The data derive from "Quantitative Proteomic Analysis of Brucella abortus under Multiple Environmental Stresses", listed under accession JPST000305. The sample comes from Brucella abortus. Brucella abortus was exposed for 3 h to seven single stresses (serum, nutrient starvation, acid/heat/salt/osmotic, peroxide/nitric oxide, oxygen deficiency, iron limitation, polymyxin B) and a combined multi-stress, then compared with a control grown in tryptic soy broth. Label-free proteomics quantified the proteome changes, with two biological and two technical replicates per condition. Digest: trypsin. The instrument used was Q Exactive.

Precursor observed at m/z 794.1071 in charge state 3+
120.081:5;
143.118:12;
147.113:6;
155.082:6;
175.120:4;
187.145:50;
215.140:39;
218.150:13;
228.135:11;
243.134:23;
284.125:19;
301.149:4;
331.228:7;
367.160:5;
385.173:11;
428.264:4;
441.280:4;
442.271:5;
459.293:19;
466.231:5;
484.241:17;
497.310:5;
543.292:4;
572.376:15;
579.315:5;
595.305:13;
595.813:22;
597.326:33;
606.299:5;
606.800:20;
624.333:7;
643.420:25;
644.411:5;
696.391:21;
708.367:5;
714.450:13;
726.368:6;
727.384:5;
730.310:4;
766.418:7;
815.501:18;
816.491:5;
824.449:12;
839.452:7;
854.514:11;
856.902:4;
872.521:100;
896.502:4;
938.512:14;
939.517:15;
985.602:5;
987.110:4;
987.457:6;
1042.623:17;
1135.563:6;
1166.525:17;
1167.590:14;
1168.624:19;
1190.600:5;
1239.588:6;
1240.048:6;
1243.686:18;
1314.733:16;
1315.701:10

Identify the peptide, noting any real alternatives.
LEPGETVLVQAGGSGIGTAAIQLAK
Probability correct: 99%
Also possible: none close

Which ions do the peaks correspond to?
147.113 [y1]; 155.082 [internal PG]; 215.140 [a2]; 218.150 [y2]; 228.135 [internal VQ]; 243.134 [b2]; 284.125 [internal EPG]; 301.149 [internal GTAA]; 385.173 [internal PGET]; 441.280 [y4-H2O]; 442.271 [y4-NH3]; 459.293 [y4]; 484.241 [internal PGETV]; 572.376 [y5]; 597.326 [internal PGETVL]; 643.420 [y6]; 708.367 [b7-H2O]; 714.450 [y7]; 726.368 [b7]; 815.501 [y8]; 839.452 [b8]; 854.514 [y9-H2O]; 872.521 [y9]; 938.512 [b9]; 939.517 [b9 isotope]; 985.602 [y10]; 1042.623 [y11]; 1243.686 [y14]; 1314.733 [y15]

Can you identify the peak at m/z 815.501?
At m/z 815.501 the ion is y8, which denotes the last 8 residues (TAAIQLAK), charge 1+.

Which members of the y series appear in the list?
y1, y2, y4, y5, y6, y7, y8, y9, y10, y11, y14 and y15.